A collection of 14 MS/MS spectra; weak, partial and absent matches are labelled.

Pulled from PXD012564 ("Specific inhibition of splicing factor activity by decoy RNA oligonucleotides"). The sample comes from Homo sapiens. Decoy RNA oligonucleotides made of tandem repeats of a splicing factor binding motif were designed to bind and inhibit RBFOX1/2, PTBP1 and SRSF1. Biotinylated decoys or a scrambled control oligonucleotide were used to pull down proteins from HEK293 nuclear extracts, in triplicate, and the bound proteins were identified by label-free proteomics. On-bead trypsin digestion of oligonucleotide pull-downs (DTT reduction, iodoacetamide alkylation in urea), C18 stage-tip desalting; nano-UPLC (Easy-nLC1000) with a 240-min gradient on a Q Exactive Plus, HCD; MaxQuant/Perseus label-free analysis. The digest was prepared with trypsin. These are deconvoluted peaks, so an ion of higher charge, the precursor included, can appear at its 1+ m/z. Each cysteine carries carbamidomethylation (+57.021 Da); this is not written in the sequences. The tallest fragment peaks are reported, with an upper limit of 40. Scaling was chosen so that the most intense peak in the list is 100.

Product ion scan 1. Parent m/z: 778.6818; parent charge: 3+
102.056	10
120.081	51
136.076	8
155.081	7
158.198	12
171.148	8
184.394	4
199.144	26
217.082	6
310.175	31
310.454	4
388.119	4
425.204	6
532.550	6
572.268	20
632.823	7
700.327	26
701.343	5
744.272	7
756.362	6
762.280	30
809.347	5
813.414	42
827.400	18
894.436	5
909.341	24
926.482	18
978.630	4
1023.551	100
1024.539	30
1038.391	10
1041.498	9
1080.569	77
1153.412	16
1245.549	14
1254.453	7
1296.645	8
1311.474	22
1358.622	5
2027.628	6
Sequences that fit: {"GRDDCGTFEDTGPLLQFDYK": 0.99}
Modified residues: only the fixed ones
Calculated monoisotopic mass: 2333.0270 Da
Precursor mass error: -1.5 ppm
Intensity explained: 75%
Protein: Ribosomal RNA processing protein 1 homolog B (RRP1B, Q14684)
Species: Homo sapiens
Peak assignments: y2+ (310.175) | y3+ (425.204) | y4+ (572.268) | y5+ (700.327) | y6+ (813.414) | y7+ (926.482) | y8+ (1023.551) | y9+ (1080.569) | y11+ (1296.645) | b7+ (762.280) | b8+ (909.341) | b9+ (1038.391) | b10+ (1153.412) | b11+ (1254.453) | b12+ (1311.474) | b7-H2O+ (744.272) | b15-NH3++ (809.347) | int(GP) (155.081) | int(DT) (217.082) | immonium E (102.056) | immonium F (120.081) | immonium Y (136.076)

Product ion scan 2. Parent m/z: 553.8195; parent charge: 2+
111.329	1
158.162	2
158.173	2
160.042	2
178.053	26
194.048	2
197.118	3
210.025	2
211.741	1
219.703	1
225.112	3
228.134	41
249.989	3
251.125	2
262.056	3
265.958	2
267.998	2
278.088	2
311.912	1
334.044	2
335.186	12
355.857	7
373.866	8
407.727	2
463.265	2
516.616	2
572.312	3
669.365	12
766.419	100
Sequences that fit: {"INIPPPSVNR": 0.90}
Modified residues: none
Calculated monoisotopic mass: 1105.6244 Da
Precursor mass error: +0.0 ppm
Intensity explained: 67%
Protein: Vigilin (HDLBP, Q00341)
Species: Homo sapiens
Peak assignments: y5+ (572.312) | y6+ (669.365) | y6++ (335.186) | y7+ (766.419) | b2+ (228.134)

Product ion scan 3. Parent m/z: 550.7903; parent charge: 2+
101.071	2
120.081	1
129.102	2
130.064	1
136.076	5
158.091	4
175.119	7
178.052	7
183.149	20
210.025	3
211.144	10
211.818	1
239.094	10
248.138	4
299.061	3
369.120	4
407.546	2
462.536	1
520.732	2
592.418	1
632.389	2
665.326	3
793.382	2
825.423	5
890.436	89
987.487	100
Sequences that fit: {"LPPQDFLDR": 0.99}
Modified residues: none
Calculated monoisotopic mass: 1099.5662 Da
Precursor mass error: -0.1 ppm
Intensity explained: 82%
Protein: Cytoskeleton-associated protein 4 (CKAP4, Q07065)
Species: Homo sapiens
Peak assignments: y1+ (175.119) | y5+ (665.326) | y6+ (793.382) | y7+ (890.436) | y8+ (987.487) | b2+ (211.144) | y1-NH3+ (158.091) | a2+ (183.149) | immonium Q (101.071) | immonium F (120.081)

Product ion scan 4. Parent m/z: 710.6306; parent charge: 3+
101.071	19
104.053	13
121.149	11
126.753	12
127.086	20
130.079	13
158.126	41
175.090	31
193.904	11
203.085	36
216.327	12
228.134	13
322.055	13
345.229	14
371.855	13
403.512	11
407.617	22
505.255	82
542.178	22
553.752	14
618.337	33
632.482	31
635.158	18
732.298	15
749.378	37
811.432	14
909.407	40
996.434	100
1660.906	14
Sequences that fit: {"AMMEEGEDLQSCMICVAR": 0.90}
Modified residues: only the fixed ones
Calculated monoisotopic mass: 2128.8720 Da
Precursor mass error: -0.9 ppm
Intensity explained: 56%
Protein: Nuclear receptor coactivator 3 (NCOA3, Q9Y6Q9)
Species: Homo sapiens
Peak assignments: y4+ (505.255) | y5+ (618.337) | y6+ (749.378) | y7+ (909.407) | y8+ (996.434) | b2+ (203.085) | y9-H2O++ (553.752) | a2+ (175.090) | immonium Q (101.071) | immonium M (104.053)

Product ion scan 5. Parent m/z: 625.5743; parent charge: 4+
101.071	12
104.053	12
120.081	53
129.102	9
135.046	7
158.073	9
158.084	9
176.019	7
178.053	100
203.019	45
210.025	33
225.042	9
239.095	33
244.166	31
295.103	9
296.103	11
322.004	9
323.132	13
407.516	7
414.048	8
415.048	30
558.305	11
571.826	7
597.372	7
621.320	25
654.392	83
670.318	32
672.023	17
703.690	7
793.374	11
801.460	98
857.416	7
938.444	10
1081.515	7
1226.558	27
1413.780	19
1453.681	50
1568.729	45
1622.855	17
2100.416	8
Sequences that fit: {"QTQQRPTDMSALNNLFGPQKPK": 0.90}
Modified residues: none
Calculated monoisotopic mass: 2498.2700 Da
Precursor mass error: -0.8 ppm
Intensity explained: 58%
Protein: SCY1-like protein 2 (SCYL2, Q6P3W7)
Species: Homo sapiens
Peak assignments: y2+ (244.166) | y5+ (597.372) | y6+ (654.392) | y7+ (801.460) | y10++ (571.826) | y13+ (1413.780) | y18+++ (672.023) | b14++ (793.374) | y1-H2O+ (129.102) | b8-NH3+ (938.444) | b11-H2O+ (1226.558) | b12-H2O++ (670.318) | b13-H2O+ (1453.681) | b14-NH3+ (1568.729) | a1+ (101.071) | p-NH3++++ (621.320) | immonium M (104.053) | immonium F (120.081)

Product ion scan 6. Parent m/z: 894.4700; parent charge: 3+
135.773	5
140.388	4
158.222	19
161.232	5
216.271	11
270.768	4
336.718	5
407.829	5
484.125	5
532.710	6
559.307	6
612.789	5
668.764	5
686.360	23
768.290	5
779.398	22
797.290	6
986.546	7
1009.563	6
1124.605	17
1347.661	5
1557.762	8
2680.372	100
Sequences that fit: {"RFPDGIPLLDPIDDMGIQDQGLKK": 0.90}
Modified residues: none
Calculated monoisotopic mass: 2680.3894 Da
Precursor mass error: -0.5 ppm
Intensity explained: 30%
Protein: Exosome RNA helicase MTR4 (MTREX, P42285)
Species: Homo sapiens
Peak assignments: y9+ (986.546) | y10++ (559.307) | y12+ (1347.661) | y14++ (779.398) | b6+ (686.360) | b9+ (1009.563) | b10+ (1124.605)

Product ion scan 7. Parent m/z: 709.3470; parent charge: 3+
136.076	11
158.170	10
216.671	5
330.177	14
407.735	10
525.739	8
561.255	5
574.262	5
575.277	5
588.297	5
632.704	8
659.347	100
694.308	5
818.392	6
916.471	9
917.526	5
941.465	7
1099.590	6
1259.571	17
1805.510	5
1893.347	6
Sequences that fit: {"TGAACLPFYSAAGSIPSGVSGR": 0.60}
Peak assignments: y7+ (659.347) | y7++ (330.177) | y10+ (916.471) | b6+ (574.262) | b8+ (818.392) | immonium Y (136.076)

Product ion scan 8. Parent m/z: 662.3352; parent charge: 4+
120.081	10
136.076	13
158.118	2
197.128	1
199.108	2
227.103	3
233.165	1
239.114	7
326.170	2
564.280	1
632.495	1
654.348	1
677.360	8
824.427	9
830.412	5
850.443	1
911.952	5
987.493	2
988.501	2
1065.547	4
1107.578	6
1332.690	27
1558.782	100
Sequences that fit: {"THPVEIFYTPEPERDYLEAAIR": 0.90}
Modified residues: none
Calculated monoisotopic mass: 2645.3126 Da
Precursor mass error: -0.3 ppm
Intensity explained: 92%
Protein: ATP-dependent RNA helicase DHX15 (DHX15, O43143)
Species: Homo sapiens
Peak assignments: y11+ (1332.690) | y13+ (1558.782) | y14++ (830.412) | y15++ (911.952) | b2+ (239.114) | b5+ (564.280) | b6+ (677.360) | b7+ (824.427) | b8+ (987.493) | int(PV) (197.128) | int(TP) (199.108) | int(PE) (227.103) | int(PVE) (326.170) | immonium F (120.081) | immonium Y (136.076) | b8+ iso1 (988.501)

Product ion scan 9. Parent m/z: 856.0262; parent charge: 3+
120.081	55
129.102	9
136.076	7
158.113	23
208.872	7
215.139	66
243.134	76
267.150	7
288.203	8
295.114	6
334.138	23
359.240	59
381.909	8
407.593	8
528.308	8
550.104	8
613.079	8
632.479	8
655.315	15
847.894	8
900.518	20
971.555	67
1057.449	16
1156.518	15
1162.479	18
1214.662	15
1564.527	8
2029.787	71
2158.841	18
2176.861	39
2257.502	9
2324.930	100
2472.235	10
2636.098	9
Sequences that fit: {"LEFFGFEDHETGGDEGGSGSSNYK": 0.60}
Peak assignments: y6+ (655.315) | y20+ (2029.787) | y21+ (2176.861) | y22++ (1162.479) | b2+ (243.134) | y1-H2O+ (129.102) | y21-H2O+ (2158.841) | a2+ (215.139) | int(GFE) (334.138) | immonium F (120.081) | immonium Y (136.076)

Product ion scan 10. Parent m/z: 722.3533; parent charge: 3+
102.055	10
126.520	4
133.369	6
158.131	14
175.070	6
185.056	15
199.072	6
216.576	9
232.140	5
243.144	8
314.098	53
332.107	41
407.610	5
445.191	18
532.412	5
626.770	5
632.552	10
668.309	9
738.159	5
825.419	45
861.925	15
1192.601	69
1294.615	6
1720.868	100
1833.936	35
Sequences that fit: {"DSELASQNKPLWQCYLGR": 0.90}
Modified residues: only the fixed ones
Calculated monoisotopic mass: 2164.0371 Da
Precursor mass error: +0.4 ppm
Intensity explained: 82%
Protein: Sister chromatid cohesion protein PDS5 homolog B (PDS5B, Q9NTI5)
Species: Homo sapiens
Peak assignments: y2+ (232.140) | y5+ (668.309) | y9+ (1192.601) | y13++ (825.419) | y14+ (1720.868) | y15+ (1833.936) | b3+ (332.107) | b4+ (445.191) | b2-H2O+ (185.056) | b3-H2O+ (314.098) | a2+ (175.070) | int(NK) (243.144) | immonium E (102.055)

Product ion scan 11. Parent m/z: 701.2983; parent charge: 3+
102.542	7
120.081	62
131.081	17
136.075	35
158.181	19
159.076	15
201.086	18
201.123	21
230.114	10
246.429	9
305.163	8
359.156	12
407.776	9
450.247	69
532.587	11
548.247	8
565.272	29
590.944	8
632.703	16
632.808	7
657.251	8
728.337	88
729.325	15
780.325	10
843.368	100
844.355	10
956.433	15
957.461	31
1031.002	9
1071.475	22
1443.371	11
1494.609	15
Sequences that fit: {"SAAEMYGSSFDLDYDFQR": 0.99}
Modified residues: none
Calculated monoisotopic mass: 2100.8735 Da
Precursor mass error: -0.2 ppm
Intensity explained: 67%
Protein: Isoform C1 of Heterogeneous nuclear ribonucleoproteins C1/C2 (HNRNPC, P07910-2)
Species: Homo sapiens
Peak assignments: y3+ (450.247) | y4+ (565.272) | y5+ (728.337) | y6+ (843.368) | y8+ (1071.475) | b2+ (159.076) | b3+ (230.114) | b4+ (359.156) | y4-NH3+ (548.247) | a2+ (131.081) | int(AE) (201.086) | immonium F (120.081) | immonium Y (136.075)

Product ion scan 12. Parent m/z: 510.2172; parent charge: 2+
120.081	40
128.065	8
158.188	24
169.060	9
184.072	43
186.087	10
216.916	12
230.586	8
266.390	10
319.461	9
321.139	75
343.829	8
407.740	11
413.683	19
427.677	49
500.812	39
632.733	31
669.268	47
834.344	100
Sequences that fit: {"ANEDPCWK": 0.60}
Peak assignments: y6+ (834.344) | b2+ (186.087) | b2-NH3+ (169.060)

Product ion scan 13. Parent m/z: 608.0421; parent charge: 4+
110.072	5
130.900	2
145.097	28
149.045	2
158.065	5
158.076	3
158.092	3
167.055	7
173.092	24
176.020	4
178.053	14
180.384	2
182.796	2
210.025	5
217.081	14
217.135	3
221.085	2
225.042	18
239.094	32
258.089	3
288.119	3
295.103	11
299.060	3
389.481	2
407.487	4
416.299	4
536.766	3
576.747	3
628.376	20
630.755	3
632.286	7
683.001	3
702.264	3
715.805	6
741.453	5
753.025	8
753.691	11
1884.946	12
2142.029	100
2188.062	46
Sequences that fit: {"TADPCCYGHTQFHLLPDKLR": 0.90}
Modified residues: only the fixed ones
Calculated monoisotopic mass: 2428.1416 Da
Precursor mass error: -1.0 ppm
Intensity explained: 50%
Protein: Large ribosomal subunit protein mL65 (MRPS30, Q9NP92)
Species: Homo sapiens
Peak assignments: y3+ (416.299) | y5+ (628.376) | y6+ (741.453) | y15+ (1884.946) | y17+ (2142.029) | y18+++ (753.025) | b2+ (173.092) | b3+ (288.119) | y1-NH3+ (158.092) | a2+ (145.097) | int(PC) (258.089) | immonium H (110.072)

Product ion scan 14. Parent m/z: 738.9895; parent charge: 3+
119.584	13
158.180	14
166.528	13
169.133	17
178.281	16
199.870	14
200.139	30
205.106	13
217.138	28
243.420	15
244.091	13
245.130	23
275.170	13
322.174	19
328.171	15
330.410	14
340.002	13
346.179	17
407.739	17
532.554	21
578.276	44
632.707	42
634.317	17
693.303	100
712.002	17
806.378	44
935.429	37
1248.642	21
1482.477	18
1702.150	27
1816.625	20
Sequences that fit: {"LMTIMDSMNDQELDSTDGAK": 0.90}
Modified residues: none
Calculated monoisotopic mass: 2213.9490 Da
Precursor mass error: -1.1 ppm
Intensity explained: 50%
Protein: Signal recognition particle subunit SRP54 (SRP54, P61011)
Species: Homo sapiens
Peak assignments: y3+ (275.170) | y6+ (578.276) | y7+ (693.303) | y8+ (806.378) | y9+ (935.429) | b2+ (245.130) | b3+ (346.179) | y2-H2O+ (200.139) | b3-H2O+ (328.171) | a2+ (217.138) | int(DQ) (244.091)